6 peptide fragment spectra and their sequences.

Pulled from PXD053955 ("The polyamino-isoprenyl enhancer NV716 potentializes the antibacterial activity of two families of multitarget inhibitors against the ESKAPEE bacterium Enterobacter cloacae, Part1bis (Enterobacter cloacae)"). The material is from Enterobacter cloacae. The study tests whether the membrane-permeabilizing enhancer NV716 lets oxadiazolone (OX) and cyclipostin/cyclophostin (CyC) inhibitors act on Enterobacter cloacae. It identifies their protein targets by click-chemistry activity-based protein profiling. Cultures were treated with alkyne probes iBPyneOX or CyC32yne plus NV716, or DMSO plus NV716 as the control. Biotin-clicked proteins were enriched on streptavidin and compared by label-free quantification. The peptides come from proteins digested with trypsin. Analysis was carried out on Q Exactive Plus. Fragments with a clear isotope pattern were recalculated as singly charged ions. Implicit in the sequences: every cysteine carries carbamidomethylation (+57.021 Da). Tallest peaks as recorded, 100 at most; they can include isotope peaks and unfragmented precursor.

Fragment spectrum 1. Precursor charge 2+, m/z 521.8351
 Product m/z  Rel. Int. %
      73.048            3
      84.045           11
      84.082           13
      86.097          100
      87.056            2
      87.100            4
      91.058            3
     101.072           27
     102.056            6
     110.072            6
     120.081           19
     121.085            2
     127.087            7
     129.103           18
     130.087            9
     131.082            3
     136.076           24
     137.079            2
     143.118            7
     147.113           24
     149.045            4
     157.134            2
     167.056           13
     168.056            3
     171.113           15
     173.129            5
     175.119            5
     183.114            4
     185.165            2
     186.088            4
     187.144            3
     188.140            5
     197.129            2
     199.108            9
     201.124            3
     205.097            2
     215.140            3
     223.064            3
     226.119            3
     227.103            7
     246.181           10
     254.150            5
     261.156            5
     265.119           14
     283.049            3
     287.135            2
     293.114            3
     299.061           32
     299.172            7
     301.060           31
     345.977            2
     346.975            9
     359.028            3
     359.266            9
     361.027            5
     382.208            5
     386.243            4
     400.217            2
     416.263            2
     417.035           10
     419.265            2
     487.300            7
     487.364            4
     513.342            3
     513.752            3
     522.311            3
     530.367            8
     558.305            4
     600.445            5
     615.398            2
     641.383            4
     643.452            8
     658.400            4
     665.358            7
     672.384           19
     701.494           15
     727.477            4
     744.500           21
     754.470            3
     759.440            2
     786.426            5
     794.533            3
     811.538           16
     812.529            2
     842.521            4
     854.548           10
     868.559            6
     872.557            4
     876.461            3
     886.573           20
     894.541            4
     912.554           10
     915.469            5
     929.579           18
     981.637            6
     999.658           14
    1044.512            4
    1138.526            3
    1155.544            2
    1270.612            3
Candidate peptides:
- LGQTIK[Carbamyl]IVK, probable
Modifications: carbamylation on K6; Order taken from the database: none
Peak annotations:
* 84.045 = imm Q-17
* 84.082 = imm K-17
* 86.097 = imm L/I
* 87.100 = imm L/I M+1
* 101.072 = imm Q
* 129.103 = y1-18
* 130.087 = y1-17
* 143.118 = a2
* 147.113 = y1
* 171.113 = b2
* 246.181 = y2
* 287.135 = int GQT
* 299.172 = b3
* 359.266 = y3
* 382.208 = b4-18
* 386.243 = int TIK[Carbamyl]
* 400.217 = b4
* 513.342 = y4-17
* 530.367 = y4
* 643.452 = y5
* 727.477 = y6-17
* 744.500 = y6
* 854.548 = y7-18
* 872.557 = y7
* 912.554 = y8-17
* 929.579 = y8

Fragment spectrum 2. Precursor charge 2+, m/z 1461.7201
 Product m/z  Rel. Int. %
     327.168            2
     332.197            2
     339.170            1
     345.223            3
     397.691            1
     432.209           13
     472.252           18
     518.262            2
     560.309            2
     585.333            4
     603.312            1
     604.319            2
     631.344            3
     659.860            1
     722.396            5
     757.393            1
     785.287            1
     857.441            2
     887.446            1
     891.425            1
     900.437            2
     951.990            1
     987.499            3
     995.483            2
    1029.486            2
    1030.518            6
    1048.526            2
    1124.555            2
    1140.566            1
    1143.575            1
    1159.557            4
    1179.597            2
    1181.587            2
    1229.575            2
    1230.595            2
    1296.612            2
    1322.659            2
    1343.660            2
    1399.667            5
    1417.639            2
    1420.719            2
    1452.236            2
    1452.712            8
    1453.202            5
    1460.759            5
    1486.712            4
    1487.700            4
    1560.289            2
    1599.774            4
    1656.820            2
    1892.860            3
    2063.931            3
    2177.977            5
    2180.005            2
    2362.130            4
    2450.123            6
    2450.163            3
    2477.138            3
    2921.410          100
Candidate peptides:
- FAIIDALNGDEYLSGLAECFHLPEAR selected as M+1, probable
Modifications: only the fixed ones; Protein match: Acetate kinase (ackA, A0ABD0BSG2); Position in protein: 18-43; Order taken from the database: F1-I3, G9-D10, G15-L16, A17-E18, C19-F20, P23-R26
Peak annotations:
* 332.197 = b3
* 472.252 = y4
* 560.309 = b5
* 585.333 = y5
* 631.344 = b6
* 722.396 = y6
* 1029.486 = y8
* 1030.518 = b10
* 1159.557 = b11
* 1229.575 = y10
* 1343.660 = y24-17(2+)
* 1399.667 = y12
* 1452.712 = parent-17(2+)
* 1453.202 = parent-17(2+) M+1
* 1486.712 = y13
* 1599.774 = y14
* 2063.931 = y18
* 2177.977 = y19
* 2362.130 = y21
* 2450.163 = b22
* 2477.138 = y22
* 2921.410 = parent

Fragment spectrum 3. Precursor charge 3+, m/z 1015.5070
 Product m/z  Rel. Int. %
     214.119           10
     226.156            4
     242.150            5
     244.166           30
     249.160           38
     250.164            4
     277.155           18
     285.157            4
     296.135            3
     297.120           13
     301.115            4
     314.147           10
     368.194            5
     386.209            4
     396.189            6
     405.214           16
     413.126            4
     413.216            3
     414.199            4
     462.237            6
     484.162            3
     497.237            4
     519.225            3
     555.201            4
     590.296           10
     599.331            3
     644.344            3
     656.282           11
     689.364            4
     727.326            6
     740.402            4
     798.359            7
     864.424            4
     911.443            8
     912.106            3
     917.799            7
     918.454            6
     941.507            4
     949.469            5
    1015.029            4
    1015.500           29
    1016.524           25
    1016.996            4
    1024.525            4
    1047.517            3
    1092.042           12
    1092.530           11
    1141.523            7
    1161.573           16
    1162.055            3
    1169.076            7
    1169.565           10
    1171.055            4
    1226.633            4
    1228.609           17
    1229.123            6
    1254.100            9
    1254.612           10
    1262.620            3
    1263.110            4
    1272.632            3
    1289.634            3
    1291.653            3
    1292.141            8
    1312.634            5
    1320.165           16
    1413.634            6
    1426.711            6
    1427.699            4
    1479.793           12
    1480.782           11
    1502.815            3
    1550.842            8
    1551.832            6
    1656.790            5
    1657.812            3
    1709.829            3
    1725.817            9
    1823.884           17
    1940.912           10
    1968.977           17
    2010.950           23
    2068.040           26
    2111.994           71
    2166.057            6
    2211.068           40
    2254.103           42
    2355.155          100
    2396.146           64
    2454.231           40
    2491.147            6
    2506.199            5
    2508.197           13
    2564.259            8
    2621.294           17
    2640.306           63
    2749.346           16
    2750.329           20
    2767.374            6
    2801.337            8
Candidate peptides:
- YLQGQVTADVAQLTEHQHLLAAHCDPK selected as M+1, confident
Modifications: only the fixed ones; Order taken from the database: Y1-L2, Q12-L13, T14-E15, C24-D25, P26-K27
Peak annotations:
* 226.156 = y2-18
* 242.150 = int LQ
* 244.166 = y2
* 249.160 = a2
* 250.164 = a2 M+1
* 277.155 = b2
* 285.157 = int GQV
* 314.147 = int QGQ
* 405.214 = b3
* 413.126 = int HCD
* 413.216 = int QGQV
* 414.199 = int DVAQ
* 462.237 = b4
* 484.162 = int AHCD
* 519.225 = y4
* 590.296 = b5
* 656.282 = y5
* 689.364 = b6
* 727.326 = y6
* 798.359 = y7
* 911.443 = y8
* 949.469 = y16(2+)
* 1024.525 = y9
* 1092.042 = y19(2+)
* 1161.573 = y10
* 1169.076 = y21-18(2+)
* 1272.632 = y11-17
* 1289.634 = y11
* 1291.653 = y23(2+)
* 1320.165 = y24(2+)
* 1426.711 = y12
* 1656.790 = y14
* 1968.977 = y17
* 2068.040 = y18
* 2166.057 = y19-17
* 2254.103 = y20
* 2355.155 = y21
* 2454.231 = y22
* 2564.259 = y23-18
* 2621.294 = y24-18
* 2749.346 = y25-18
* 2750.329 = y25-18 M+1
* 2767.374 = y25

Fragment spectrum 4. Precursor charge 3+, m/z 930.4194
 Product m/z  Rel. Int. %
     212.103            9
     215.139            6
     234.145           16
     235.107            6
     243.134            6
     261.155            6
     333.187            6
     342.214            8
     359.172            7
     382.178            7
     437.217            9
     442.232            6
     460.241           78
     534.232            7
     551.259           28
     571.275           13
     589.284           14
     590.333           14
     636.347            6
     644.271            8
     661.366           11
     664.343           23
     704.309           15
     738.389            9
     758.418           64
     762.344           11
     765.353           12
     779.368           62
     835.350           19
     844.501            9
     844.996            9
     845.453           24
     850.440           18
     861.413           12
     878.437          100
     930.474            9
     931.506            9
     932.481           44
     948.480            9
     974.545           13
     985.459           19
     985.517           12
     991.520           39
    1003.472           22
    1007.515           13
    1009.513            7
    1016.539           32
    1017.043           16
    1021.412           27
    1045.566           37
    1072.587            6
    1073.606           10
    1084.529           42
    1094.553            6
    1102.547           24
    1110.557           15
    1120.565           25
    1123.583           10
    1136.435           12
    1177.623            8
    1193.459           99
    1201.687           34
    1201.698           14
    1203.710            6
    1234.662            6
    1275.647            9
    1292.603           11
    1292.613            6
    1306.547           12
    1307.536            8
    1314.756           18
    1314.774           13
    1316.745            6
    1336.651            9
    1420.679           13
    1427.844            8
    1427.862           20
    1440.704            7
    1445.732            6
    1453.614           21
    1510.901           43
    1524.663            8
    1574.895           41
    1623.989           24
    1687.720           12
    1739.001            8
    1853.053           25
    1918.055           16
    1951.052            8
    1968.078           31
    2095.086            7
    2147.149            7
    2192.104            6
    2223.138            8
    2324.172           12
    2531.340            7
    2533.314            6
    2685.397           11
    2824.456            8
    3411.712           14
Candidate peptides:
- GLK[Carbamyl]DTSEQTVYAFLGDGEMDEPESK, probable
Modifications: carbamylation on K3; Order taken from the database: G1-K3, D4-T9, G17-E18, P22-E23, S24-K25
Peak annotations:
* 234.145 = y2
* 342.214 = b3
* 382.178 = int YAF
* 442.232 = y4-18
* 460.241 = y4
* 571.275 = y5-18
* 589.284 = y5
* 704.309 = y6
* 835.350 = y7
* 985.459 = b9-18
* 1003.472 = b9
* 1021.412 = y9
* 1084.529 = b10-18
* 1102.547 = b10
* 1136.435 = y10
* 1193.459 = y11
* 1306.547 = y12
* 1336.651 = b12
* 1453.614 = y13
* 1524.663 = y14
* 1687.720 = y15

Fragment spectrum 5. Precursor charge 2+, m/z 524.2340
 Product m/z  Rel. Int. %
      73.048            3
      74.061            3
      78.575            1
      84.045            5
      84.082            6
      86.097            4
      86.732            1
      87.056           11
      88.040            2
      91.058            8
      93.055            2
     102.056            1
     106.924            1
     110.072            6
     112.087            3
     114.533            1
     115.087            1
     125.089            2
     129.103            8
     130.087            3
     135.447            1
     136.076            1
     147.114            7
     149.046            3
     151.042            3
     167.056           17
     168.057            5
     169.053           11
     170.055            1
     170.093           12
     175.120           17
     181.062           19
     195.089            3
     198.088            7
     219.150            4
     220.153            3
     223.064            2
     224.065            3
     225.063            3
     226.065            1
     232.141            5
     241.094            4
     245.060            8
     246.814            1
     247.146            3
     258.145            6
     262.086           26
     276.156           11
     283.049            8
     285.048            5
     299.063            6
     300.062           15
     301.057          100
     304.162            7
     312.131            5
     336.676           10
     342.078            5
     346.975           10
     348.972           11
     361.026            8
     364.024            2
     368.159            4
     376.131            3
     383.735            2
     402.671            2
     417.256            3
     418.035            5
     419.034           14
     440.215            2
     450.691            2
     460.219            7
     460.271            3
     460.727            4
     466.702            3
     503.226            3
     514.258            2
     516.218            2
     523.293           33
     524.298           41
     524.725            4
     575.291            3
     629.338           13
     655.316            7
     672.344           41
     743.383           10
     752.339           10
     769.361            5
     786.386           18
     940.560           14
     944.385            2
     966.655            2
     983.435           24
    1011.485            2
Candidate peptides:
- NM[Oxidation]NPDGK[Carbamyl]GR, probable
Modifications: oxidation on M2 and carbamylation on K7; Order taken from the database: N1-M2, D5-K7
Peak annotations:
* 87.056 = a1
* 88.040 = imm D
* 112.087 = imm R-17
* 175.120 = y1
* 198.088 = b2-64
* 232.141 = y2
* 245.060 = b2-17
* 262.086 = b2
* 312.131 = b3-64
* 336.676 = y6(2+)
* 376.131 = b3
* 575.291 = y5
* 655.316 = y6-17
* 672.344 = y6
* 752.339 = b7-64
* 769.361 = y7-17
* 786.386 = y7

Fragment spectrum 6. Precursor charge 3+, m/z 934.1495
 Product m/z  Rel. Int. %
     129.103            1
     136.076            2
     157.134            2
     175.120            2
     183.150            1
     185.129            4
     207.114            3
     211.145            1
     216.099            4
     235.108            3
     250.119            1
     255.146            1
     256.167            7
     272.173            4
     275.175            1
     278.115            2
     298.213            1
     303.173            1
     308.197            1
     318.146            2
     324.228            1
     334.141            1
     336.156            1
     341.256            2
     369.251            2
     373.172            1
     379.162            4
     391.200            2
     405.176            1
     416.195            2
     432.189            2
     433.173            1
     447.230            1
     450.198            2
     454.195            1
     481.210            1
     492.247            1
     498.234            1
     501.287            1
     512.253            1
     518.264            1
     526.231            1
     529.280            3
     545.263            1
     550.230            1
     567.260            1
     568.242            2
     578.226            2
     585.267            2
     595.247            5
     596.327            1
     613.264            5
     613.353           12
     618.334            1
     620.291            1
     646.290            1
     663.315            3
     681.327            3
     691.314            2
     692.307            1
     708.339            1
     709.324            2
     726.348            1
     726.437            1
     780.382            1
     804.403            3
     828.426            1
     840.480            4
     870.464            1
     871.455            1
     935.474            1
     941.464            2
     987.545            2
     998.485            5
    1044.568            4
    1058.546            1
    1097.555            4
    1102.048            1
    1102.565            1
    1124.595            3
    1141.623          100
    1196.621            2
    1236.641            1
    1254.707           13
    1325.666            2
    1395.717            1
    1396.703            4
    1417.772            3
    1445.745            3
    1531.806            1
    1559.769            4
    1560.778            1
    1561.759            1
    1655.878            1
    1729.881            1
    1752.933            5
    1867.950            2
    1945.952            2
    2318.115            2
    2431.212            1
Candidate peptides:
- LAALLDSGITDAVYAEVVGHGEVWSAR selected as M+1, confident
Modifications: none; Order taken from the database: L1-A2, S7-I9, T10-D11, G21-E22, V23-A26
Peak annotations:
* 136.076 = imm Y
* 157.134 = a2
* 175.120 = y1
* 185.129 = b2
* 207.114 = int YA-28
* 235.108 = int YA
* 256.167 = b3
* 298.213 = int ALL
* 341.256 = a4
* 369.251 = b4
* 373.172 = int LDSG
* 618.334 = y5
* 780.382 = y14(2+)
* 804.403 = y7
* 941.464 = y8
* 998.485 = y9
* 1097.555 = y10
* 1102.048 = y21(2+)
* 1141.623 = b12
* 1196.621 = y11
* 1325.666 = y12
* 1396.703 = y13
* 1559.769 = y14
* 1560.778 = y14 M+1
* 1729.881 = y16
* 1945.952 = y18
* 2318.115 = y22
* 2431.212 = y23